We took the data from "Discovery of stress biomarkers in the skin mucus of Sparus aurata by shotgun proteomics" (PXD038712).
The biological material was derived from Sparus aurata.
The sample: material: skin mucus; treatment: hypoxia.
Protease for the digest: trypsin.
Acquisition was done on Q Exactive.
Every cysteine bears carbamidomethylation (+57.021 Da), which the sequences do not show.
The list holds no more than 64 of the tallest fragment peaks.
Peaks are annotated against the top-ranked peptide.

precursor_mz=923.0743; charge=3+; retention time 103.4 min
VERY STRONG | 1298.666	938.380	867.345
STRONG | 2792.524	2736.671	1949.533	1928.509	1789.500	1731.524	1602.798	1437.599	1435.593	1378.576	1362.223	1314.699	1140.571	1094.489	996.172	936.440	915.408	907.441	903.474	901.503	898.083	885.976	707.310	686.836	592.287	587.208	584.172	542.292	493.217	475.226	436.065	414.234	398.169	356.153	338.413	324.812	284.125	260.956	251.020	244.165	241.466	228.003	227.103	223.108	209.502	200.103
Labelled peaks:
493.217,y4
592.287,y5
707.310,y6
867.345,y7
938.380,y8
1378.576,y12
1435.593,y13
542.292,b6
244.165,a3
284.125,int PAD
Leading candidate: TGLQAAPADLCYAGPEDVACDVCTGR
Confidence: strong, 90%
Alternative assignments: nothing close
PTMs: only the fixed ones | Theoretical neutral mass: 2766.2048 Da | Error: -1.3 ppm | Intensity explained: 32% | Precursor neutral mass: 2766.201 Da